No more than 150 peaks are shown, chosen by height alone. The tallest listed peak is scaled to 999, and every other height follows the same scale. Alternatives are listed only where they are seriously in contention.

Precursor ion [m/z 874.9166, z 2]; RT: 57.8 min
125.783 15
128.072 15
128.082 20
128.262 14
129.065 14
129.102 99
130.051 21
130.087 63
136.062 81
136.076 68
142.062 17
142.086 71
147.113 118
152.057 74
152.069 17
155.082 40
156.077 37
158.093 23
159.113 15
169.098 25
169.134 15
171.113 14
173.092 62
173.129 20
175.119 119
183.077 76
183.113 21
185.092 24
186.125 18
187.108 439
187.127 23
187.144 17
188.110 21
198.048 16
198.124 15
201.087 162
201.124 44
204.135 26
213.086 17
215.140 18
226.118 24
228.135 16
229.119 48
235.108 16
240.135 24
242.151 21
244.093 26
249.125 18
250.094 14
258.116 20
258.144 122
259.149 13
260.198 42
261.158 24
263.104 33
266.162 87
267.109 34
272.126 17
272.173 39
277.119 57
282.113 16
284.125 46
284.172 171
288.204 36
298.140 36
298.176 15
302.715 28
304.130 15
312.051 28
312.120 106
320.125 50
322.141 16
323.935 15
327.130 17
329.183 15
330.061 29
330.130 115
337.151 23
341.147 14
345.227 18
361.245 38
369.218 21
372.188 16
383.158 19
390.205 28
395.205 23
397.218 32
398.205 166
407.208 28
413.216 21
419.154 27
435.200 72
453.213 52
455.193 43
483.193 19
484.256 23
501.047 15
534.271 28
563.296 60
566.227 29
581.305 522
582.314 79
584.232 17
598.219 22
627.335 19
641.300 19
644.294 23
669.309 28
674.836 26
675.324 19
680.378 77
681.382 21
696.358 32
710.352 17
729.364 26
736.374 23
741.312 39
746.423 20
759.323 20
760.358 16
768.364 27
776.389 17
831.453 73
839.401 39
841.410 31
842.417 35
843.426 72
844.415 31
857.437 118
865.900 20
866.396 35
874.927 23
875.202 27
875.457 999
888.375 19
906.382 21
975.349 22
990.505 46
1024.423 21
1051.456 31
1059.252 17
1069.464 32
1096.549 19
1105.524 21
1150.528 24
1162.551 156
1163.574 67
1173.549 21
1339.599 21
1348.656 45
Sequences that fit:
1. EAEAK(cm)GDFYVPAEHK 75%
2. none of these 25%
Precursor neutral mass: 1747.819 Da
Ion assignments: y5 = 581.305; y2 = 284.172; b2 = 201.087; y10 = 1162.551; int. AK(cm) = 258.144; y1 = 147.113; b3 = 330.130; b3-H2O = 312.120; y1-H2O = 129.102; y2-H2O = 266.162; y5 isotope = 582.314; y6 = 680.378; b2-H2O = 183.077; int. PAEH = 435.200; y7 = 843.426; imm(Y) = 136.076; y1-NH3 = 130.087; a2 = 173.092; y5-H2O = 563.296; int. GDF = 320.125; y8 = 990.505; y11 = 1348.656; b7-H2O = 741.312; int. PAE = 298.140; prec-NH3++ = 866.396; int. EH = 267.109; int. DF = 263.104; b9 = 1069.464; b9-H2O = 1051.456; y11++ = 674.836; int. PA = 169.098; b10-H2O = 1150.528; y4 = 484.256; y3-H2O = 395.205; b6 = 644.294; y6 isotope = 681.382; y3 = 413.216; b8 = 906.382; y9 = 1105.524; prec-H2O++ = 865.900; b7 = 759.323; b8-H2O = 888.375; b4-H2O = 383.158; y12++ = 710.352; int. AEA = 272.126; int. DF-CO = 235.108; int. AK(cm) isotope = 259.149

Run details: Species listed for the study: Caenorhabditis elegans and Homo sapiens. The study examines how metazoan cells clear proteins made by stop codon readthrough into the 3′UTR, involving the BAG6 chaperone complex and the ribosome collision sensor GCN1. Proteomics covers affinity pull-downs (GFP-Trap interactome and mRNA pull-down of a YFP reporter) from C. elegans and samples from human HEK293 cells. The proteins had been digested by trypsin. Run on Q Exactive HF, fragmented with HCD.